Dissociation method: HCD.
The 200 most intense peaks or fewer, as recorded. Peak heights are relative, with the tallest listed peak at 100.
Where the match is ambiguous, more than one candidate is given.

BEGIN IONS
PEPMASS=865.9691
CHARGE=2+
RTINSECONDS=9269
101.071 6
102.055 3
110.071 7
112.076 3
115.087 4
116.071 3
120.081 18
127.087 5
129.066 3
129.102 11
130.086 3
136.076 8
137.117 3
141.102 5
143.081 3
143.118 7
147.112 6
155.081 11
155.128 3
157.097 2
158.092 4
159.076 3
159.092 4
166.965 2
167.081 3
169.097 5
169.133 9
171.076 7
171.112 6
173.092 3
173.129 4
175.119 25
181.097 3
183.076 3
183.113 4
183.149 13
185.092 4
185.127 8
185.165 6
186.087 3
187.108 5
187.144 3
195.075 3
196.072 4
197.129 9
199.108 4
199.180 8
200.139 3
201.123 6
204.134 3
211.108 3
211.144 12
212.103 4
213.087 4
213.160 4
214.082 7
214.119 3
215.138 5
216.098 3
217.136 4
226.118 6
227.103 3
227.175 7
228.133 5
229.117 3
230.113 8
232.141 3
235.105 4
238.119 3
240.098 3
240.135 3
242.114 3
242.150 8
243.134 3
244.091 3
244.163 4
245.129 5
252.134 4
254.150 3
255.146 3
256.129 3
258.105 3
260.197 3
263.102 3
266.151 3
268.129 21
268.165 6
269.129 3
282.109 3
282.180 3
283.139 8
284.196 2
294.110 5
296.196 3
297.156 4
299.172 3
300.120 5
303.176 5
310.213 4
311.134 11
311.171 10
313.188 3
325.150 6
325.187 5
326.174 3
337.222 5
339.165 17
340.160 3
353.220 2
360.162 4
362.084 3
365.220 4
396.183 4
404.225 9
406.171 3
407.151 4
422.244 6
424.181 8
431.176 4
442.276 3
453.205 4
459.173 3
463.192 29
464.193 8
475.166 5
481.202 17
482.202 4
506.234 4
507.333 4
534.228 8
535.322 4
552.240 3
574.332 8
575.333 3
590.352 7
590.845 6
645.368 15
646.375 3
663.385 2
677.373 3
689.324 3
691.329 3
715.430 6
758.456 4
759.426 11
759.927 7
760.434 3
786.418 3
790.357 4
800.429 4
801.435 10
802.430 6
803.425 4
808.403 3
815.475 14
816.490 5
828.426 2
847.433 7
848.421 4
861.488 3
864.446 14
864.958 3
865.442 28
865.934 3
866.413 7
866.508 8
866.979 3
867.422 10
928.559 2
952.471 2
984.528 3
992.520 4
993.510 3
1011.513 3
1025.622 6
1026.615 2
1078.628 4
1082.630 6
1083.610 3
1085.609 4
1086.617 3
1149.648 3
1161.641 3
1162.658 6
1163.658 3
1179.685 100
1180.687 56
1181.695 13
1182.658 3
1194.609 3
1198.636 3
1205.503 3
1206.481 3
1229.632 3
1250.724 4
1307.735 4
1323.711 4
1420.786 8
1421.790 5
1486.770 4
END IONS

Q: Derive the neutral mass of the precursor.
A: Using (m/z − 1.00728) × 2, the mass is 1729.924 Da.

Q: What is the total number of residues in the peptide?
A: It has 19 residues.

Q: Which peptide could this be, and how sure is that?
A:
#1 [Carbamyl]-Q[Deamidated]GPPGAPGPLGIAGITGAR (prob. 0.95)
#2 [Carbamyl]-QGPPGAPGPLGIAGITGAR at M+1 (prob. 0.05)
The 1 Da shift has two readings: isotope or deamidation.

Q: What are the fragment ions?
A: {"175.12": "y1", "303.18": "y3", "404.23": "y4", "574.33": "y6", "645.37": "y7", "758.46": "y8", "815.48": "y9", "928.56": "y10", "1025.62": "y11", "1082.63": "y12", "1179.69": "y13", "590.35": "y13²⁺", "1250.72": "y14", "1307.74": "y15", "424.18": "b4", "481.20": "b5", "552.24": "b6", "158.09": "y1-NH3", "1162.66": "y13-NH3", "406.17": "b4-H2O", "407.15": "b4-NH3", "463.19": "b5-H2O", "534.23": "b6-H2O", "212.10": "int TGA-H2O", "226.12": "int PGA", "230.11": "int TGA", "242.15": "int GIA", "252.13": "int GPP", "268.17": "int GPL", "283.14": "int GAPG", "284.20": "int LGI", "299.17": "int GIAG", "325.19": "int GPLG", "365.22": "int PGPL", "535.32": "int PGPLGI", "464.19": "b5-H2O+i", "482.20": "b5+i", "575.33": "y6+i", "646.38": "y7+i", "1163.66": "y13-NH3+i", "1180.69": "y13+i", "1181.70": "y13+2i"}